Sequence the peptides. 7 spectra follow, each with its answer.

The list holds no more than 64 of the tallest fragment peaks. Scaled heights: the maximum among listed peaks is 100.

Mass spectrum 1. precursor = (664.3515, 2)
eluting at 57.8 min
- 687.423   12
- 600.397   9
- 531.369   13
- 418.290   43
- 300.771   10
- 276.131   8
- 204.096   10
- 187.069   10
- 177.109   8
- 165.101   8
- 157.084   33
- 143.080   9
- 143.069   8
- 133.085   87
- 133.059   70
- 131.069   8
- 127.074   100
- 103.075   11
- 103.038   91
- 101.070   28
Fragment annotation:
- 133.059: y1 +N
- 204.096: y2 +A
- 418.290: b1 +[+304.2054]-I
- 187.069: y2-NH3
- 600.397: b3-H2O
- 101.070: imm(Q)
Assignment: [+304.2054]-ILSC[+57.0215]FQAAN (90%)
Calculated monoisotopic mass: 1326.6909 Da
Matched intensity: 29%
Observed mass: 1326.688 Da

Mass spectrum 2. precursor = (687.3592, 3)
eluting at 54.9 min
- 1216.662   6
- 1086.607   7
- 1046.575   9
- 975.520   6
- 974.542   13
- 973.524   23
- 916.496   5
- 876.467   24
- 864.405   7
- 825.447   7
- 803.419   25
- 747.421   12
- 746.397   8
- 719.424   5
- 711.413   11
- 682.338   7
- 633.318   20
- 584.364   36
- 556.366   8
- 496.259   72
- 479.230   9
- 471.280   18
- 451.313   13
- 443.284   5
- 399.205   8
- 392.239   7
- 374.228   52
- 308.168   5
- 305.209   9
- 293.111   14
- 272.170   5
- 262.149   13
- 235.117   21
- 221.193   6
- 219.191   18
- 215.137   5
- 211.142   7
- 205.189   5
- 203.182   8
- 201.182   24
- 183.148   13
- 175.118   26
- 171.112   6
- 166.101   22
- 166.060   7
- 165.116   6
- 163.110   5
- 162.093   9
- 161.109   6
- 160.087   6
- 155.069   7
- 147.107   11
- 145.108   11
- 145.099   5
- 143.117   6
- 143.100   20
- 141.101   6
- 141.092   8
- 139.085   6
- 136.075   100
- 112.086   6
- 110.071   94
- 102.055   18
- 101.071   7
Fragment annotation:
- 175.118: y1 +R
- 262.149: y2 +S
- 399.205: y3 +H
- 496.259: y4 +P
- 633.318: y5 +H
- 746.397: y6 +L
- 803.419: y7 +G
- 916.496: y8 +L
- 973.524: y9 +G
- 1086.607: y10 +L
- 682.338: b3 +[+304.2054]-S[+79.9663]PI
- 479.230: y4-NH3
- 471.280: b2-H3PO4
- 584.364: b3-H3PO4
- 747.421: b4-H3PO4
- 876.467: b5-H3PO4
- 1046.575: b7-H3PO4
- 1216.662: b9-H3PO4
- 143.117: int LG-CO
- 171.112: int LG
- 183.148: int PI-CO
- 211.142: int PI
- 235.117: int HP
- 293.111: int YE
- 308.168: int GLH
- 102.055: imm(E)
- 110.071: imm(H)
- 112.086: imm(R-NH3)
- 136.075: imm(Y)
- 305.209: whole tag
Assignment: [+304.2054]-S[+79.9663]PIYELGLGLHPHSR (99%)
Calculated monoisotopic mass: 2059.0559 Da
Matched intensity: 65%
Observed mass: 2059.056 Da

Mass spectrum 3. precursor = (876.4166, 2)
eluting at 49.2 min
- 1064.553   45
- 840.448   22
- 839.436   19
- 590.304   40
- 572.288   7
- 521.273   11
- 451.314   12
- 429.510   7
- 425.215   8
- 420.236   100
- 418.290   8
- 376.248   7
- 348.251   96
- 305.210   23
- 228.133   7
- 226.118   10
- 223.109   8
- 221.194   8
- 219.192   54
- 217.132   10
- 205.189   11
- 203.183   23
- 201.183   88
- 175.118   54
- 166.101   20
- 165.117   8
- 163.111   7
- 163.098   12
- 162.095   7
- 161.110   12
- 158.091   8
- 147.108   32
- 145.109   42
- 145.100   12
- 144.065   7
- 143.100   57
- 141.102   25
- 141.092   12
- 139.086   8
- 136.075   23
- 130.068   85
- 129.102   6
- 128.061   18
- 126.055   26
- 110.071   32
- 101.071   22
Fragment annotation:
- 175.118: y1 +R
- 425.215: y3 +SY
- 839.436: y7
- 1064.553: y9 +PQ
- 420.236: b1 +[+304.2054]-D
- 158.091: y1-NH3
- 521.273: y4-NH3
- 590.304: b3-H3PO4
- 101.071: imm(Q)
- 136.075: imm(Y)
- 305.210: whole tag
Assignment: [+304.2054]-DTS[+79.9663]PQPFGLSYR (85%)
Calculated monoisotopic mass: 1750.8234 Da
Matched intensity: 30%
Observed mass: 1750.819 Da

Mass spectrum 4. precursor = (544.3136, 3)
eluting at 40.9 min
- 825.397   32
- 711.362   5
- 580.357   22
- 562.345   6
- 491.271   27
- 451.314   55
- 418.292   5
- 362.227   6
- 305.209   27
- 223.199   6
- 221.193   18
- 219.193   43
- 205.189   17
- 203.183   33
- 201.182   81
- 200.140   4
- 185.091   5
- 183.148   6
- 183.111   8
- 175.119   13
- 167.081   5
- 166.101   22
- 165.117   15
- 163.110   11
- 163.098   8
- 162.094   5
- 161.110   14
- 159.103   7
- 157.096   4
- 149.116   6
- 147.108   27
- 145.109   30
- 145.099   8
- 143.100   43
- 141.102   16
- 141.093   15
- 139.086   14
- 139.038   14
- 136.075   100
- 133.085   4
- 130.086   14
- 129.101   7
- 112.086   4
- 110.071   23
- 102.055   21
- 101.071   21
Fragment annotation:
- 451.314: y1 +K[+304.2054]
- 580.357: y2 +E
- 362.227: b1 +[+304.2054]-G
- 491.271: b2 +E
- 711.362: b4 +YG
- 825.397: b5 +N
- 562.345: y2-H2O
- 102.055: imm(E)
- 136.075: imm(Y)
- 305.209: whole tag
Assignment: [+304.2054]-GEYGNLIEK[+304.2054] (99%)
Calculated monoisotopic mass: 1629.9187 Da
Matched intensity: 34%
Observed mass: 1629.919 Da

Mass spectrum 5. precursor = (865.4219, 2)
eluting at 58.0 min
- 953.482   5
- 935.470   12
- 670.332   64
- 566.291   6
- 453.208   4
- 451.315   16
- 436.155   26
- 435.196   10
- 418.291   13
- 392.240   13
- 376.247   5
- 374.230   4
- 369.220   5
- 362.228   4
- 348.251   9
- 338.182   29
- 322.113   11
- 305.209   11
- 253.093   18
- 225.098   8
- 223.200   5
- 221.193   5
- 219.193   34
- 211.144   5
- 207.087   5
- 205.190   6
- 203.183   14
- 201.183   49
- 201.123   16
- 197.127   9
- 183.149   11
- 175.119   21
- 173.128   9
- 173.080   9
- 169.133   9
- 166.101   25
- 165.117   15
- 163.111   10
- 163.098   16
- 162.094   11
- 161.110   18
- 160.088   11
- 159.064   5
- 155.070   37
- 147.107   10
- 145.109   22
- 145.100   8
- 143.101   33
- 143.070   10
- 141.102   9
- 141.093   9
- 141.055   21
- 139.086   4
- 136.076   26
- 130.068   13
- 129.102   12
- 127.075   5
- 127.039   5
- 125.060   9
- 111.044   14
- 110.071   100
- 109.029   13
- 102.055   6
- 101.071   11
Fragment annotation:
- 436.155: y3 +HS[+79.9663]I
- 392.240: b1 +[+304.2054]-S
- 670.332: b3 +YD
- 953.482: b6 +PVS
- 201.123: y2-H3PO4
- 338.182: y3-H3PO4
- 453.208: y4-H3PO4
- 566.291: y5-H3PO4
- 935.470: b6-H2O
- 110.071: imm(H)
- 136.076: imm(Y)
Assignment: [+304.2054]-SYDPVSILDHS[+79.9663]I (99%)
Calculated monoisotopic mass: 1728.8278 Da
Matched intensity: 31%
Observed mass: 1728.829 Da

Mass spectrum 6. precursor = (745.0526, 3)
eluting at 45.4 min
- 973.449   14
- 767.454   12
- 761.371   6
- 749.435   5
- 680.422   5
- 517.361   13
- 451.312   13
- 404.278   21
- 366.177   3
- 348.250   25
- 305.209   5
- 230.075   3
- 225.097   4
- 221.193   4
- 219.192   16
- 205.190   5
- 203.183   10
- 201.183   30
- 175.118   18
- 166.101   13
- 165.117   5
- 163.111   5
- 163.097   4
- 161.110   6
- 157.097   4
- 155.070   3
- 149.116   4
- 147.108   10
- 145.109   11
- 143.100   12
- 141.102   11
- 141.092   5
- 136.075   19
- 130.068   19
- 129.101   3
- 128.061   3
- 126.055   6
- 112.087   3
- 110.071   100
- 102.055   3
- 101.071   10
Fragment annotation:
- 175.118: y1 +R
- 761.371: y6
- 973.449: y8 +PD
- 404.278: b1 +[+304.2054]-V
- 517.361: b2 +L
- 680.422: b3 +Y
- 767.454: b4 +S
- 225.097: int SH
- 366.177: int HLD
- 101.071: imm(Q)
- 102.055: imm(E)
- 110.071: imm(H)
- 112.087: imm(R-NH3)
- 136.075: imm(Y)
- 305.209: whole tag
Assignment: [+304.2054]-VLYSHLDQPDSQEIER (90%)
Calculated monoisotopic mass: 2232.1329 Da
Matched intensity: 50%
Observed mass: 2232.136 Da

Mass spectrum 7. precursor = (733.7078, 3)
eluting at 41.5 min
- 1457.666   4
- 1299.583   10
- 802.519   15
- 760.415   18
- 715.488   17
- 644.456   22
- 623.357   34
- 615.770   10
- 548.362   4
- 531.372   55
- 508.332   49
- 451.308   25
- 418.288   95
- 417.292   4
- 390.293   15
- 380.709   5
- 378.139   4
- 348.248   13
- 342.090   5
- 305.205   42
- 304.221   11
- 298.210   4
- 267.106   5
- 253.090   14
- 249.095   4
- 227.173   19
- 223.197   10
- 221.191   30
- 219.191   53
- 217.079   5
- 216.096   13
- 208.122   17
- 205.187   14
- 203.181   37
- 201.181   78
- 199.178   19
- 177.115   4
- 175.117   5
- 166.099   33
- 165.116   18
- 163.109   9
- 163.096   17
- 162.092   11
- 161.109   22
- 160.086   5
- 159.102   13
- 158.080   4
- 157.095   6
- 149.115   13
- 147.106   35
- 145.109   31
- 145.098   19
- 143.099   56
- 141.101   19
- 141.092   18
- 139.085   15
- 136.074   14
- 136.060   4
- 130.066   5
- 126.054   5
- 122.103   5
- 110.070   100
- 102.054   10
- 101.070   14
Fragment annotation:
- 451.308: y1 +K[+304.2054]
- 508.332: y2 +G
- 623.357: y3 +D
- 760.415: y4 +H
- 380.709: y4^2
- 418.288: b1 +[+304.2054]-I
- 531.372: b2 +I
- 644.456: b3 +I
- 715.488: b4 +A
- 802.519: b5 +S
- 1299.583: y9-H3PO4
- 1457.666: y11-H3PO4
- 390.293: a1
- 102.054: imm(E)
- 110.070: imm(H)
- 305.205: whole tag
Assignment: [+304.2054]-IIIASPS[+79.9663]DEEHDGK[+304.2054] (90%) or [+304.2054]-IIIAS[+79.9663]PSDEEHDGK[+304.2054] (10%)
The fragments leave the site open.
Calculated monoisotopic mass: 2198.1082 Da
Matched intensity: 40%
Observed mass: 2198.102 Da

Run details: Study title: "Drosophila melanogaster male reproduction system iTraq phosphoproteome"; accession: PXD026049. The sample originates from Drosophila melanogaster. Sample conditions: material: male reproductive system (testis, accessory gland, ejaculatory duct, ejaculatory bulb); extract: TiO2 phosphopeptide enrichment; mixed conditions: Wolbachia wMel-infected and uninfected males, 3 replicates each. Enzymatic digestion was performed using trypsin. Measured on Q Exactive HF (HCD).